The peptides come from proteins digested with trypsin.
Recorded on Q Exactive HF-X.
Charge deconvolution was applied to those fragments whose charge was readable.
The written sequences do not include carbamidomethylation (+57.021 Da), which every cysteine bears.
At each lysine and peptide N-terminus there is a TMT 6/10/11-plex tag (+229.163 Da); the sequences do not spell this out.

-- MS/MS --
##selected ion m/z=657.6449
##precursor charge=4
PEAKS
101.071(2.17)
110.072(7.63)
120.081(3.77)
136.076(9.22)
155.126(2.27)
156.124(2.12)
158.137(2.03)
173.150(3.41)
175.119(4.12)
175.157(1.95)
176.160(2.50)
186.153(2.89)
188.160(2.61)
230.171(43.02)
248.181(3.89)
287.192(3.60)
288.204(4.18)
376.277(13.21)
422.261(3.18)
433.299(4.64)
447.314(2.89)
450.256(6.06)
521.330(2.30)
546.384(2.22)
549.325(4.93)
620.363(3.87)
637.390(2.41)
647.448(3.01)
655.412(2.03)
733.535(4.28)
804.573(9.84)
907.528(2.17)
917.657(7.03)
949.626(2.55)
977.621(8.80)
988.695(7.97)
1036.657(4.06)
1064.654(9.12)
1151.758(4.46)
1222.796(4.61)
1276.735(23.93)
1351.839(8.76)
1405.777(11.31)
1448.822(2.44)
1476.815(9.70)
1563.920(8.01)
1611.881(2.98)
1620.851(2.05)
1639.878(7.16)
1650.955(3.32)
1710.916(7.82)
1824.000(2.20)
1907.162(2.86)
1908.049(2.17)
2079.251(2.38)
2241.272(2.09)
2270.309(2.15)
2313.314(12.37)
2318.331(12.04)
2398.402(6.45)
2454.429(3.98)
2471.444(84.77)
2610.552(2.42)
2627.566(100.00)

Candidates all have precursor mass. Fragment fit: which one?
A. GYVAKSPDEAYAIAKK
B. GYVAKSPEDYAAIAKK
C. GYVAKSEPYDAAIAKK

A, that is, GYVAKSPDEAYAIAKK. The b and y ions that match come to 23 for A, 19 for B and 17 for C.

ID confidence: secure
Fragment ions: 136.08 -> immonium Y | 230.17 -> tag ion | 287.19 -> b1 | 376.28 -> y1 | 422.26 -> a2 | 450.26 -> b2 | 521.33 -> a3 | 549.33 -> b3 | 620.36 -> b4 | 733.54 -> y2 | 804.57 -> y3 | 917.66 -> y4 | 949.63 -> a5 | 977.62 -> b5 | 988.70 -> y5 | 1036.66 -> a6 | 1064.65 -> b6 | 1151.76 -> y6 | 1222.80 -> y7 | 1276.74 -> b8 | 1351.84 -> y8 | 1405.78 -> b9 | 1448.82 -> a10 | 1476.82 -> b10 | 1563.92 -> y10 | 1611.88 -> a11 | 1639.88 -> b11 | 1650.96 -> y11 | 1710.92 -> b12 | 1824.00 -> b13 | 2079.25 -> y13 | 2627.57 -> parent